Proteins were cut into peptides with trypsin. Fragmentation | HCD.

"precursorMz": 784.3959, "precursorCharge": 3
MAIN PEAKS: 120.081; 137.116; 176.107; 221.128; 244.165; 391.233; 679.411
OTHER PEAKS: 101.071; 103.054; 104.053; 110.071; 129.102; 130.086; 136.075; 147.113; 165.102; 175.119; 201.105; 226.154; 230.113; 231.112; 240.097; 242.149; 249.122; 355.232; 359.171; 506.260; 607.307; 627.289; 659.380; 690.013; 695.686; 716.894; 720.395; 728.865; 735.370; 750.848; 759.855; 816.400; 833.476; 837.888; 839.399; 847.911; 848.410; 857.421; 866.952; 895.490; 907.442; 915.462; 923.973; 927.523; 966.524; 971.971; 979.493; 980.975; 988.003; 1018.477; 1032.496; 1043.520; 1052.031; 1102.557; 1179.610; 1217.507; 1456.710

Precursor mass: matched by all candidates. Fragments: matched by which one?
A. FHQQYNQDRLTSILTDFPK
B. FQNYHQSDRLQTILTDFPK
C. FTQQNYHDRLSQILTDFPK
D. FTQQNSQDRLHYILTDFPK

The answer is C.

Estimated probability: 0.99
Marked peaks: y1 = 147.113, y2 = 244.165, y3 = 391.233, y4 = 506.260, y5 = 607.307, y6 = 720.395, y7 = 833.476, y11(2+) = 659.380, y12(2+) = 716.894, y14(2+) = 866.952, y15(2+) = 923.973, y16(2+) = 988.003, y17(2+) = 1052.031, y18(2+) = 1102.557, y18(3+) = 735.370, b2 = 249.122, b12(2+) = 759.855, b13(2+) = 816.400, b16(2+) = 980.975, y1-H2O = 129.102, y1-NH3 = 130.086, y2-H2O = 226.154, y15-NH3(2+) = 915.462, y16-NH3(2+) = 979.493, y17-NH3(2+) = 1043.520, b2-H2O = 231.112, b3-H2O = 359.171, b12-H2O(2+) = 750.848, b16-H2O(2+) = 971.971, a2 = 221.128, internal-TQ = 230.113, internal-QI = 242.149, internal-QIL = 355.232, immonium Q = 101.071, immonium H = 110.071, immonium F = 120.081, immonium Y = 136.075